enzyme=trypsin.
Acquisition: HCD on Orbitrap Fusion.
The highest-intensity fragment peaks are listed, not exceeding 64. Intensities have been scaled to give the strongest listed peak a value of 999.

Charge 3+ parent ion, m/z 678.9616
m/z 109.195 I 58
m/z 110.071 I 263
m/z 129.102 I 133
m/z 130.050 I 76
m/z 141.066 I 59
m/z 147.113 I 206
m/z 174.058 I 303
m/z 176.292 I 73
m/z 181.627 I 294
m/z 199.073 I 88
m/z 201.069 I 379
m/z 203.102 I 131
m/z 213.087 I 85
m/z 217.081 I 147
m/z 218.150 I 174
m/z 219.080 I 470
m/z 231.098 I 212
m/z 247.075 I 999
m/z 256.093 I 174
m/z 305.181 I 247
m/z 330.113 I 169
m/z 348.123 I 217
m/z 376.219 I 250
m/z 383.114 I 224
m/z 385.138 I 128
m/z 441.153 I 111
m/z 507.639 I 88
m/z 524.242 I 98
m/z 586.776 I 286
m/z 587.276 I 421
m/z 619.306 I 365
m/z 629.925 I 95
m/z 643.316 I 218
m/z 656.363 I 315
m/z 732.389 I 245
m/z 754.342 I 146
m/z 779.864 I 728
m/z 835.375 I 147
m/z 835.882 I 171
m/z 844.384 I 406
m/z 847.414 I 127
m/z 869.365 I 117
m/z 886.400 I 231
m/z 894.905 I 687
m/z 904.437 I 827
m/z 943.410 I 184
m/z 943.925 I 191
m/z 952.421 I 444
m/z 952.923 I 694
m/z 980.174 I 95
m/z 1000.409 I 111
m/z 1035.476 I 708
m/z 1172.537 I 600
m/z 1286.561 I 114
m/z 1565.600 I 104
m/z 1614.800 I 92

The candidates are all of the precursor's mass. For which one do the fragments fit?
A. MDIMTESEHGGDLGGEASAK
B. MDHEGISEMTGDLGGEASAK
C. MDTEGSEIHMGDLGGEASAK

The answer is MDTEGSEIHMGDLGGEASAK, option C. Matched b and y ion counts: 11 for A, 11 for B and 19 for C.

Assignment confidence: very strong, 99%
Ions assigned:
247.075 b2+
904.437 y10+
779.864 y16++
1035.476 y11+
952.923 y19++ isotope
894.905 y18++
1172.537 y12+
219.080 a2+
952.421 y19++
844.384 y17++
619.306 y7+
586.776 y12++
110.071 immonium H
376.219 y4+
305.181 y3+
732.389 y8+
886.400 y18-NH3++
643.316 y13++
348.123 b3+
231.098 int. TE
147.113 y1+
943.410 y19-H2O++
218.150 y2+
835.882 y17-H2O++ isotope
330.113 b3-H2O+
217.081 int. DT
835.375 y17-H2O++
129.102 y1-H2O+
203.102 int. TE-CO
847.414 y9+
441.153 int. HMGD
1000.409 b9+
199.073 int. DT-H2O
213.087 int. TE-H2O